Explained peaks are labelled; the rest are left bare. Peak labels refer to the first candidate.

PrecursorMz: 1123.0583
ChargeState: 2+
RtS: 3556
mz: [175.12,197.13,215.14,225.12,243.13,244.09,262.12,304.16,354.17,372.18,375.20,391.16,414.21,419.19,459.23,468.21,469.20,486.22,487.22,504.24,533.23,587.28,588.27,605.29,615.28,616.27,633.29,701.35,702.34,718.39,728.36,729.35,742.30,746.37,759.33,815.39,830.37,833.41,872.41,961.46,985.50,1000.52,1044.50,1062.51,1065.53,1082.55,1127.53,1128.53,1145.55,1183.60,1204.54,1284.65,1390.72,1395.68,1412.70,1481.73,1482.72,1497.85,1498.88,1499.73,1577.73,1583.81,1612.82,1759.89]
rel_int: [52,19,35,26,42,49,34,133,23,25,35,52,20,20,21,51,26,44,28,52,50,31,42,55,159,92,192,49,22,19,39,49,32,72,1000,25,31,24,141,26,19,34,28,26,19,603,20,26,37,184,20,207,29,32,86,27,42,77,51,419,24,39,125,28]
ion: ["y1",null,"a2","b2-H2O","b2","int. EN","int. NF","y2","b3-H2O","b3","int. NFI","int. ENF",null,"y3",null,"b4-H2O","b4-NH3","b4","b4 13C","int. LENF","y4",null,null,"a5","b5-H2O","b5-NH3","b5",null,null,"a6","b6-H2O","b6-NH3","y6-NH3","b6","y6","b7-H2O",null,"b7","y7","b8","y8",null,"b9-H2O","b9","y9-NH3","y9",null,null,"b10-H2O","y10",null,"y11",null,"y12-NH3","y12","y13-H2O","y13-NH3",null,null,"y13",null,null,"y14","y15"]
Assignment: ELENFISQTTPLLPENDER
Confidence in the match: confident
Error: +4.9 ppm
Bonds covered: 16 of 18
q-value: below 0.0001
Source protein: ATP-dependent Clp protease ATP-binding subunit ClpA (clpA, A0A6L9JI04)

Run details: The sample originates from Photorhabdus laumondii. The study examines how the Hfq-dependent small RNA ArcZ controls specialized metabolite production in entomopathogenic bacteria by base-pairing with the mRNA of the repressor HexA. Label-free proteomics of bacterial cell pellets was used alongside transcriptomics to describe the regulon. Protease: trypsin. Spectra from Q Exactive.